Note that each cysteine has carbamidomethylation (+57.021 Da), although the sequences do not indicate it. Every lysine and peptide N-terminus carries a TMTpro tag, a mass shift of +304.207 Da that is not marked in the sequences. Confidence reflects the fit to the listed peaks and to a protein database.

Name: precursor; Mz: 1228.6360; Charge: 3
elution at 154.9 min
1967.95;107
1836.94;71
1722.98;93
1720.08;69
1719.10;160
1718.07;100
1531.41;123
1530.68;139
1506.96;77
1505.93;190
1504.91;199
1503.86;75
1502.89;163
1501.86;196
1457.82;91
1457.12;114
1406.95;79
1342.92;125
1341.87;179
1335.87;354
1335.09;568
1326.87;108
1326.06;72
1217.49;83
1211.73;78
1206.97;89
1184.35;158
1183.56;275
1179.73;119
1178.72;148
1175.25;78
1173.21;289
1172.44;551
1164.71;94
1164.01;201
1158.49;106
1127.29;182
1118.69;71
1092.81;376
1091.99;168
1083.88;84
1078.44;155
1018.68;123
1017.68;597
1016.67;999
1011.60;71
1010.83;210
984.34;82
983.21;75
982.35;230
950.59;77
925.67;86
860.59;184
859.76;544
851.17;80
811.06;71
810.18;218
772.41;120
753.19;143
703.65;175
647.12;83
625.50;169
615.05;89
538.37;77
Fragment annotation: y2 +SK = 538.37, y3 +S = 625.50, y4 +F = 772.41, y6 +PF = 1016.67, y8^2 +PD = 615.05, y9 +L = 1341.87, y10 +C = 1501.86, y14^2 = 984.34, b5 = 950.59, b7 +LD = 1178.72, b8^2 +N = 647.12, b9^2 +L = 703.65, b10 +V = 1504.91, b10^2 = 753.19, b11^2 +N = 810.18, b12 +V = 1718.07, b12^2 = 859.76, b14^2 +MN = 982.35, b15^2 +G = 1010.83, b16^2 +Y = 1091.99, b17^2 +C = 1172.44, b20^2 +LPD = 1335.09, b22^2 +PF = 1457.12, b23^2 +F = 1530.68, y8-NH3 = 1211.73, y6 13C = 1017.68, b7 13C = 1179.73, y9 13C = 1342.92, y10 13C = 1502.89, b10 13C = 1505.93
First choice: VFHYVLDNLVNVMNGYCLPDPFFSSK
Estimated confidence: high, 99%
Theoretical neutral mass: 3682.8813 Da
Intensity explained: 61%
Bond coverage: 16 of 25
Protein's organism: Homo sapiens
Order not shown by the fragments: V1-V5, L6-D7, M13-N14, P19-D20, P21-F22, S25-K26

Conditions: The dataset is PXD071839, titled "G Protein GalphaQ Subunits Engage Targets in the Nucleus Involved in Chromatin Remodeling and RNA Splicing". Taxonomy: Homo sapiens. Sample details: strain: HEK293A; material: cells; extract: streptavidin pulldown of biotinylated proteins; multiplexed conditions: Galphaq(Q209L)-TurboID, Galphaq(wild type)-TurboID, TurboID-CaaX control. Digest: trypsin. Instrument: Orbitrap Fusion; fragmentation: CID. Fragment m/z values are accurate only to about 0.5.